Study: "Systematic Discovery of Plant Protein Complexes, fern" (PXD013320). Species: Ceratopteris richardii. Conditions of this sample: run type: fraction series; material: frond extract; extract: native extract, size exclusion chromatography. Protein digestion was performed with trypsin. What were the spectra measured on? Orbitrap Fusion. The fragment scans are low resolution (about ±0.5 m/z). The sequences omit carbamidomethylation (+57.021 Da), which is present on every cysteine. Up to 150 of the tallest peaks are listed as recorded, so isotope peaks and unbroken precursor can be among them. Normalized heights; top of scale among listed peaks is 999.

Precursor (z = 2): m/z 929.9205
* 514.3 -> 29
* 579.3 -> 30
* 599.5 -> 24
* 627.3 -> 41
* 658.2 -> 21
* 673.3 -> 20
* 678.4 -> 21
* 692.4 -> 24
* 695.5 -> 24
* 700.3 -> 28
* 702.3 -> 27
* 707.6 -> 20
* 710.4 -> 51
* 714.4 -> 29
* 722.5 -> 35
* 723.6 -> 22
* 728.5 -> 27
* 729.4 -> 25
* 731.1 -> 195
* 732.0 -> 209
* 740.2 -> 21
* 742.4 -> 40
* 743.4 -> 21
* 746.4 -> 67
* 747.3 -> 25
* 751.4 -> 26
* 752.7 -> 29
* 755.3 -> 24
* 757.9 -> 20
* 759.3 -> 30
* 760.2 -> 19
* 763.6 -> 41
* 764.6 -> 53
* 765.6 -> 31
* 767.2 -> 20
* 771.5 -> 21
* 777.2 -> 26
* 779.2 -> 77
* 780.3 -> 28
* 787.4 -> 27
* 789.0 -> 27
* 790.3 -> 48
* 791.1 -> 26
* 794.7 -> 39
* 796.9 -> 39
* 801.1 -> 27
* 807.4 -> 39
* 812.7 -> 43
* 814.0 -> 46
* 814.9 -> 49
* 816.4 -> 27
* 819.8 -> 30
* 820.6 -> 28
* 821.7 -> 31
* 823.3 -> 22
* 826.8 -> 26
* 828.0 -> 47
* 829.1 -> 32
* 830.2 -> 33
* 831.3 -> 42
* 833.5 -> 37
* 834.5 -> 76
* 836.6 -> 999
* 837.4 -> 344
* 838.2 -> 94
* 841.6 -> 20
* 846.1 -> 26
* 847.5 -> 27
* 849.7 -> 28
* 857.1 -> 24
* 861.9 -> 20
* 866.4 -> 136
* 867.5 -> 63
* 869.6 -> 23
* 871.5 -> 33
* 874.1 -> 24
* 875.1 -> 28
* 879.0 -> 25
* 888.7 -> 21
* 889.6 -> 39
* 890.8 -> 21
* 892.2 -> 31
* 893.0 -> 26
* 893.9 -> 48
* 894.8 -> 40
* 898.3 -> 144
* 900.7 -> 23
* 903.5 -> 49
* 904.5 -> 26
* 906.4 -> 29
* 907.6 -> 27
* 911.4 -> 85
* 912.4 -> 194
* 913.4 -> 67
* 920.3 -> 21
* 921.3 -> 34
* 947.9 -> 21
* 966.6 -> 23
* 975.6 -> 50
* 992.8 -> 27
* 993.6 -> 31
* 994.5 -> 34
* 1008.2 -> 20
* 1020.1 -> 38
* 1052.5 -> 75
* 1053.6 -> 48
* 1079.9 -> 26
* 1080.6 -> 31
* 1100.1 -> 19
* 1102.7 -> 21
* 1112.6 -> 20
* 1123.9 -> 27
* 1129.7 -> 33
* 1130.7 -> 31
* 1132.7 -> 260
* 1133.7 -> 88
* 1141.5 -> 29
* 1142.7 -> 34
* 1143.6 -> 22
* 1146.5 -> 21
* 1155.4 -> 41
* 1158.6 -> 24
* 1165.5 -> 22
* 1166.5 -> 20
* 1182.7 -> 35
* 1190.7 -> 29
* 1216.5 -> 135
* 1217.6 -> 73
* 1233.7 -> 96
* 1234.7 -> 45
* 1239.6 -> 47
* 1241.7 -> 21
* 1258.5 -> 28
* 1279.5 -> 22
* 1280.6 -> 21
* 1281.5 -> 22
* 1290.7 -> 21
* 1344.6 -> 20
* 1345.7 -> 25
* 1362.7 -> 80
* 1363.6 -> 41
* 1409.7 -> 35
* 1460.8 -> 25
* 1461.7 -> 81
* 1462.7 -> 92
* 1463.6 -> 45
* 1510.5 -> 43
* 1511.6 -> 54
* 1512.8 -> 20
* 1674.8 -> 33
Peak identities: 692.4 = y6, 866.4 = y8, 1165.5 = y10, 1409.7 = y12, 807.4 = b7, 790.3 = b7-NH3, 791.1 = b7-NH3 iso1, 867.5 = y8 iso1
Best hit: NAYTEDLWSSLSEESK, probability 0.90
Calculated monoisotopic mass: 1857.8269 Da; Error: -0.2 ppm; Matched intensity: 5%; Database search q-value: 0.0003; Protein's organism: Ceratopteris richardii; Stretches of unproven order: N1-T4, E5-D6, L11-K16